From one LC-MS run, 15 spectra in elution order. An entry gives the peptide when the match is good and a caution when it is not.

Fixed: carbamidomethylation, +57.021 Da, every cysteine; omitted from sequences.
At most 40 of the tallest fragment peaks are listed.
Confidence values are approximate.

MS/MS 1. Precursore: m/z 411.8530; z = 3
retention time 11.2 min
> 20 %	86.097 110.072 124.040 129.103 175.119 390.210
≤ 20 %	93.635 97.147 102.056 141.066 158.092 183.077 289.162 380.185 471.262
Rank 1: not identified

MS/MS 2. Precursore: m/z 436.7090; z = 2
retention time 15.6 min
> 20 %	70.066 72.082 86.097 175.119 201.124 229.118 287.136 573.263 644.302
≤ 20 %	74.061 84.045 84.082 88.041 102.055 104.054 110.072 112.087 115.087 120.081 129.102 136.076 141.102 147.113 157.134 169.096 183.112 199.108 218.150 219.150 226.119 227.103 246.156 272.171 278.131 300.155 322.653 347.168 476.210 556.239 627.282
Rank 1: DLAPEGDR
Certainty: 85%
PTMs: none | Mass error: -0.1 ppm | Intensity explained: 82% | Source protein: Molybdopterin molybdenumtransferase (Pden_2141, A1B3Y9) | Order not shown by the fragments: D1-L2, G6-D7
Fragment annotation:
| m/z | ion |
|---|---|
| 70.066 | immonium P |
| 84.045 | immonium E-H2O |
| 86.097 | immonium L/I |
| 88.041 | a1 |
| 102.055 | immonium E |
| 112.087 | immonium R-NH3 |
| 141.102 | internal-AP-CO |
| 169.096 | internal-AP |
| 175.119 | y1 |
| 199.108 | internal-PE-CO |
| 201.124 | a2 |
| 227.103 | internal-PE |
| 229.118 | b2 |
| 278.131 | y5-H2O++ |
| 287.136 | y5++ |
| 300.155 | b3 |
| 322.653 | y6++ |
| 347.168 | y3 |
| 476.210 | y4 |
| 556.239 | y5-NH3 |
| 573.263 | y5 |
| 644.302 | y6 |

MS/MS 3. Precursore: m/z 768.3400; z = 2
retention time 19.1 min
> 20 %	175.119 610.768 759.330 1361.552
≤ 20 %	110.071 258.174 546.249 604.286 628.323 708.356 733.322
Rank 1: ISDESRDEWQDR
Certainty: 90%
PTMs: none | Mass error: +0.4 ppm | Intensity explained: 85% | Source protein: Methionine--tRNA ligase (metG, A1B3P3) | Order not shown by the fragments: I1-D3, S5-D7, W9-D11
Fragment annotation:
| m/z | ion |
|---|---|
| 175.119 | y1 |
| 546.249 | y8++ |
| 604.286 | y4 |
| 610.768 | y9++ |
| 733.322 | y5 |
| 759.330 | precursor-H2O++ |
| 1361.552 | b11 |

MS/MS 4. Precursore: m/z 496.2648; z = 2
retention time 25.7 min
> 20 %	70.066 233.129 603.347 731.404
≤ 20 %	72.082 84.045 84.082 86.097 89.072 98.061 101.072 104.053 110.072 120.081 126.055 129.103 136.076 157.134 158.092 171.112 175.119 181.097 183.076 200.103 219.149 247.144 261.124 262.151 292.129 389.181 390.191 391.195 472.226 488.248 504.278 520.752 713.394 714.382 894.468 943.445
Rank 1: PYQVIESR
Certainty: 90%
PTMs: none | Mass error: +1.6 ppm | Intensity explained: 80% | Order not shown by the fragments: none
Fragment annotation:
| m/z | ion |
|---|---|
| 70.066 | immonium P |
| 72.082 | immonium V |
| 84.045 | immonium E-H2O |
| 86.097 | immonium L/I |
| 101.072 | immonium Q |
| 136.076 | immonium Y |
| 158.092 | y1-NH3 |
| 175.119 | y1 |
| 233.129 | a2 |
| 261.124 | b2 |
| 262.151 | y2 |
| 292.129 | internal-YQ |
| 389.181 | b3 |
| 391.195 | y3 |
| 488.248 | b4 |
| 504.278 | y4 |
| 603.347 | y5 |
| 713.394 | y6-H2O |
| 714.382 | y6-NH3 |
| 731.404 | y6 |
| 894.468 | y7 |

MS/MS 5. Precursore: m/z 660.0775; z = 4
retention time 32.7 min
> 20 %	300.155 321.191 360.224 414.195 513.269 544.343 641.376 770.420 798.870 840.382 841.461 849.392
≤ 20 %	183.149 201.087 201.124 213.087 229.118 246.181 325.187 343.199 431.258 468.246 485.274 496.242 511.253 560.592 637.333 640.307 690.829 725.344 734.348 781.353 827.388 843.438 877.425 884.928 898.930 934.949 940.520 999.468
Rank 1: AARPEARPEEGDTSETVAEPLNAAR
Certainty: 90%
PTMs: none | Mass error: +0.7 ppm | Intensity explained: 55% | Order not shown by the fragments: A1-D12, P20-R25
Fragment annotation:
| m/z | ion |
|---|---|
| 201.087 | internal-EA |
| 201.124 | internal-TV |
| 300.155 | internal-VAE |
| 321.191 | y6++ |
| 325.187 | internal-PLN |
| 640.307 | b12++ |
| 641.376 | y6 |
| 690.829 | b13++ |
| 725.344 | b14-H2O++ |
| 734.348 | b14++ |
| 770.420 | y7 |
| 798.870 | b15++ |
| 840.382 | b16-H2O++ |
| 841.461 | y8 |
| 849.392 | b16++ |
| 898.930 | b17++ |
| 940.520 | y9 |

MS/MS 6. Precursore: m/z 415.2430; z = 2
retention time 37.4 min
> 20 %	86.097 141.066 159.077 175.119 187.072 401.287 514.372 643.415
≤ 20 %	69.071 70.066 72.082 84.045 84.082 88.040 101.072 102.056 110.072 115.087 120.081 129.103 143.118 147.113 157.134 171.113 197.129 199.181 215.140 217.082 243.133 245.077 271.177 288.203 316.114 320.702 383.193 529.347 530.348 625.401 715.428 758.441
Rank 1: ADEIIIR
Certainty: 98%
PTMs: none | Mass error: +1.1 ppm | Intensity explained: 71% | Source protein: Septum formation initiator (Pden_3893, A1B8W5) | Order not shown by the fragments: none
Fragment annotation:
| m/z | ion |
|---|---|
| 84.045 | immonium E-H2O |
| 86.097 | immonium L/I |
| 88.040 | immonium D |
| 102.056 | immonium E |
| 159.077 | a2 |
| 175.119 | y1 |
| 187.072 | b2 |
| 215.140 | internal-EI-CO |
| 217.082 | internal-DE-CO |
| 243.133 | internal-EI |
| 245.077 | internal-DE |
| 271.177 | y2-NH3 |
| 288.203 | y2 |
| 316.114 | b3 |
| 401.287 | y3 |
| 514.372 | y4 |
| 625.401 | y5-H2O |
| 643.415 | y5 |
| 758.441 | y6 |

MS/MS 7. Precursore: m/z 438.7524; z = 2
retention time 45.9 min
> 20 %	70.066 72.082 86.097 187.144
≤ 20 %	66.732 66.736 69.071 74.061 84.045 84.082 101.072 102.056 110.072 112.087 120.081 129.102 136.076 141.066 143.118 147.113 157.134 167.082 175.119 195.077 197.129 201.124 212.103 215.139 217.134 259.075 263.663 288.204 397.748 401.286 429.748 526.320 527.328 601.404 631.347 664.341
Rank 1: QM(+15.99)SLLLR
Certainty: 65%
Fragment annotation:
| m/z | ion |
|---|---|
| 84.045 | immonium Q-NH3 |
| 86.097 | immonium L/I |
| 101.072 | a1 |
| 112.087 | immonium R-NH3 |
| 175.119 | y1 |
| 212.103 | b2-CH4SO |
| 259.075 | b2-NH3 |
| 288.204 | y2 |
| 401.286 | y3 |
| 429.748 | precursor-H2O++ |
| 601.404 | y5 |

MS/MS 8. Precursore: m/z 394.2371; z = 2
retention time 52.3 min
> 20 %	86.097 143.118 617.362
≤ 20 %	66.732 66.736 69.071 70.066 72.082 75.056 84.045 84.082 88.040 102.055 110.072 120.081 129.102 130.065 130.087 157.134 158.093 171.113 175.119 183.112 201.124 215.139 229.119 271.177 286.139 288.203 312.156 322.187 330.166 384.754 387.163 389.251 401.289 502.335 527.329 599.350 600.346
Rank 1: GIDLTIR
Certainty: 90%
PTMs: none | Mass error: -0.4 ppm | Intensity explained: 75% | Order not shown by the fragments: G1-I2
Fragment annotation:
| m/z | ion |
|---|---|
| 86.097 | immonium L/I |
| 88.040 | immonium D |
| 143.118 | a2 |
| 158.093 | y1-NH3 |
| 171.113 | b2 |
| 175.119 | y1 |
| 201.124 | internal-ID-CO |
| 215.139 | internal-LT |
| 229.119 | internal-ID |
| 271.177 | y2-NH3 |
| 286.139 | b3 |
| 288.203 | y2 |
| 312.156 | internal-DLT-H2O |
| 330.166 | internal-DLT |
| 389.251 | y3 |
| 502.335 | y4 |
| 599.350 | y5-H2O |
| 617.362 | y5 |

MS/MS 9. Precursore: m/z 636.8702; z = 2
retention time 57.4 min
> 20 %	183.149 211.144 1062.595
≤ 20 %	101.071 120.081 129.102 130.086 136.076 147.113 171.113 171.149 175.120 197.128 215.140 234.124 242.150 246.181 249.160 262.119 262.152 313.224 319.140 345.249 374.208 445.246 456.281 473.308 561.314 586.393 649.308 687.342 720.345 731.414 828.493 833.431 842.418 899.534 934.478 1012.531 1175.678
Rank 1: PIYAGNAIQVVK
Certainty: 90%
PTMs: none | Mass error: +1.6 ppm | Intensity explained: 68% | Order not shown by the fragments: G5-A7
Fragment annotation:
| m/z | ion |
|---|---|
| 101.071 | immonium Q |
| 129.102 | y1-H2O |
| 130.086 | y1-NH3 |
| 136.076 | immonium Y |
| 147.113 | y1 |
| 183.149 | a2 |
| 211.144 | b2 |
| 246.181 | y2 |
| 345.249 | y3 |
| 374.208 | b3 |
| 445.246 | b4 |
| 456.281 | y4-NH3 |
| 473.308 | y4 |
| 586.393 | y5 |
| 687.342 | b7 |
| 828.493 | y8 |
| 899.534 | y9 |
| 1062.595 | y10 |
| 1175.678 | y11 |
Further peaks fit a co-eluting peptide: LGAVTIATNMAGR, charge 2, m/z 637.85; its peaks: b2 171.113, y1 175.120, b3 242.150, y6 649.308, y7 720.345, y8 833.431, y9 934.478

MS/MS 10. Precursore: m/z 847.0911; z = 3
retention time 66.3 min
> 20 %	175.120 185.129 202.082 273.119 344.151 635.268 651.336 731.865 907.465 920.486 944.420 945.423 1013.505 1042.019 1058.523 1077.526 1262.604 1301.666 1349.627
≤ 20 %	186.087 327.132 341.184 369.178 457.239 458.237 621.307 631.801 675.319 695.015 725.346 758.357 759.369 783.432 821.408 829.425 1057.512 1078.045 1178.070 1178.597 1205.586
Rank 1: AISNAGPDGVQEVPHFHMHILGGR
Certainty: 90%
PTMs: none | Mass error: -1.4 ppm | Intensity explained: 52% | Order not shown by the fragments: A1-I2, S3-N4, P7-D8, G9-V10, Q11-V13, P14-F16, M18-G23
Fragment annotation:
| m/z | ion |
|---|---|
| 175.120 | y1 |
| 185.129 | b2 |
| 186.087 | internal-NA |
| 202.082 | internal-SN |
| 273.119 | internal-SNA |
| 327.132 | internal-GPDG |
| 369.178 | b4-NH3 |
| 457.239 | b5 |
| 651.336 | y11++ |
| 783.432 | y7 |
| 829.425 | y14++ |
| 907.465 | y16++ |
| 920.486 | y8 |
| 1013.505 | y18++ |
| 1042.019 | y19++ |
| 1077.526 | y20++ |
| 1178.070 | y22++ |
| 1301.666 | y11 |
Further peaks fit a co-eluting peptide: DDLSGFIGEHYGPER, charge 2, m/z 846.39; its peaks: y4 458.237, b6 635.268, y6 758.357, y8 944.420

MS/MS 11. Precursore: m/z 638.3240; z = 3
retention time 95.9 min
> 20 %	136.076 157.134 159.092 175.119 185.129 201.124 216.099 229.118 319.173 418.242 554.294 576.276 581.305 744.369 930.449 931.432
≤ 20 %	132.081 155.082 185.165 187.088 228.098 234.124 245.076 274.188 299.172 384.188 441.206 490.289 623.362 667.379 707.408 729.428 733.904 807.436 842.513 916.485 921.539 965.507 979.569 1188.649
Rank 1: PSAQGLLTGSAWYYVGSR
Certainty: 90%
PTMs: none | Mass error: +1.2 ppm | Intensity explained: 53% | Order not shown by the fragments: P1-Q4, T8-A11, G16-S17
Fragment annotation:
| m/z | ion |
|---|---|
| 136.076 | immonium Y |
| 159.092 | immonium W |
| 175.119 | y1 |
| 216.099 | internal-GSA |
| 319.173 | y3 |
| 384.188 | b4 |
| 418.242 | y4 |
| 441.206 | b5 |
| 554.294 | b6 |
| 581.305 | y5 |
| 667.379 | b7 |
| 744.369 | y6 |
| 807.436 | b9-H2O |
| 930.449 | y7 |
| 965.507 | b11-H2O |
Further peaks fit a co-eluting peptide: LANFTGSELHLNIVEVR, charge 3, m/z 638.01; its peaks: b2 185.129, y2 274.188, b3 299.172, y6 729.428, y7 842.513, y8 979.569

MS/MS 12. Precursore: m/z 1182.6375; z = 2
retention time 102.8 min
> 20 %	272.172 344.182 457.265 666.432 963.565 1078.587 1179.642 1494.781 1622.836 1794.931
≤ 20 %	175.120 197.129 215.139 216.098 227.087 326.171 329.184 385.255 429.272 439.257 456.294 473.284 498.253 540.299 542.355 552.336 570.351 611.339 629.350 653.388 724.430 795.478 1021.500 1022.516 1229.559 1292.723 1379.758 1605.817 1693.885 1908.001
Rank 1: LTELLTAQDSLTDPAEPIALPR
Certainty: 90%
PTMs: none | Mass error: +0.9 ppm | Intensity explained: 89% | Order not shown by the fragments: L1-T2, P14-A15, P17-I18
Fragment annotation:
| m/z | ion |
|---|---|
| 175.120 | y1 |
| 197.129 | b2-H2O |
| 215.139 | b2 |
| 272.172 | y2 |
| 326.171 | b3-H2O |
| 344.182 | b3 |
| 385.255 | y3 |
| 429.272 | a4 |
| 439.257 | b4-H2O |
| 456.294 | y4 |
| 457.265 | b4 |
| 542.355 | a5 |
| 552.336 | b5-H2O |
| 570.351 | b5 |
| 653.388 | b6-H2O |
| 666.432 | y6 |
| 724.430 | b7-H2O |
| 795.478 | y7 |
| 963.565 | y9 |
| 1078.587 | y10 |
| 1179.642 | y11 |
| 1292.723 | y12 |
| 1379.758 | y13 |
| 1494.781 | y14 |
| 1605.817 | y15-NH3 |
| 1622.836 | y15 |
| 1693.885 | y16 |
| 1794.931 | y17 |
| 1908.001 | y18 |

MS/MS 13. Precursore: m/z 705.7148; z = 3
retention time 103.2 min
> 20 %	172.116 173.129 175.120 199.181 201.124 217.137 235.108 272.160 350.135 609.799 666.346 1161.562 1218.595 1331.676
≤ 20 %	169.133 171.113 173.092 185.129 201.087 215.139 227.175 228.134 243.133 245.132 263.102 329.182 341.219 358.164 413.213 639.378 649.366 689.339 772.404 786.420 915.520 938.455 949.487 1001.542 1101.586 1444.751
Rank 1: SLAATGGILLGPDYHFDLVR
Certainty: 90%
PTMs: none | Mass error: +3.1 ppm | Intensity explained: 68% | Order not shown by the fragments: S1-L2, A4-I8, P12-D13, F16-V19
Fragment annotation:
| m/z | ion |
|---|---|
| 171.113 | internal-GI |
| 173.092 | internal-AT |
| 173.129 | a2 |
| 175.120 | y1 |
| 185.129 | internal-LA |
| 199.181 | internal-IL-CO |
| 201.124 | b2 |
| 227.175 | internal-IL |
| 228.134 | internal-GGI |
| 235.108 | internal-FD-CO |
| 263.102 | internal-FD |
| 272.160 | b3 |
| 329.182 | internal-TGGI |
| 341.219 | internal-GGIL |
| 609.799 | y10++ |
| 649.366 | y5 |
| 666.346 | y11++ |
| 786.420 | y6 |
| 949.487 | y7 |
| 1161.562 | y9 |
| 1218.595 | y10 |
| 1331.676 | y11 |
| 1444.751 | y12 |

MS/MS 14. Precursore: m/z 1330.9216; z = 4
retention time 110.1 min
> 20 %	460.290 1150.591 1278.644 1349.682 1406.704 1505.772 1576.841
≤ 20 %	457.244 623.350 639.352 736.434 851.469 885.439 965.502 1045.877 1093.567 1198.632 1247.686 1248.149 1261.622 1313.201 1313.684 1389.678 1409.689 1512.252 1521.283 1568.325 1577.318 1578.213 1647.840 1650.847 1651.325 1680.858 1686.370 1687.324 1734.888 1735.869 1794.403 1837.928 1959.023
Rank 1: no reliable match

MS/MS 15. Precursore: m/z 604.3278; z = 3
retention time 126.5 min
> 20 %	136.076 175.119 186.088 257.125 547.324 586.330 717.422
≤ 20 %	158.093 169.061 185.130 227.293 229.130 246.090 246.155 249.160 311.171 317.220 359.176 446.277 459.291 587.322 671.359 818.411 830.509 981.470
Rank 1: ANAVYEGLYLLGTSIAR
Certainty: 90%
PTMs: none | Mass error: -0.5 ppm | Intensity explained: 87% | Order not shown by the fragments: A1-N2, V4-L8, L11-G12, S14-I15
Fragment annotation:
| m/z | ion |
|---|---|
| 136.076 | immonium Y |
| 158.093 | a2 |
| 169.061 | b2-NH3 |
| 175.119 | y1 |
| 185.130 | internal-IA |
| 186.088 | b2 |
| 229.130 | a3 |
| 246.155 | y2 |
| 257.125 | b3 |
| 446.277 | y4 |
| 547.324 | y5 |
| 586.330 | y6-H2O |
| 587.322 | y6-NH3 |
| 717.422 | y7 |
| 818.411 | b8 |
| 830.509 | y8 |
| 981.470 | b9 |

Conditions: Sample organism: Paracoccus denitrificans PD1222. Conditions of this sample: strain: PD1222; material: cells; time: mid-exponential phase; extract: SDS lysate, tryptic peptides (SP3). enzyme=trypsin. Measured on Q Exactive.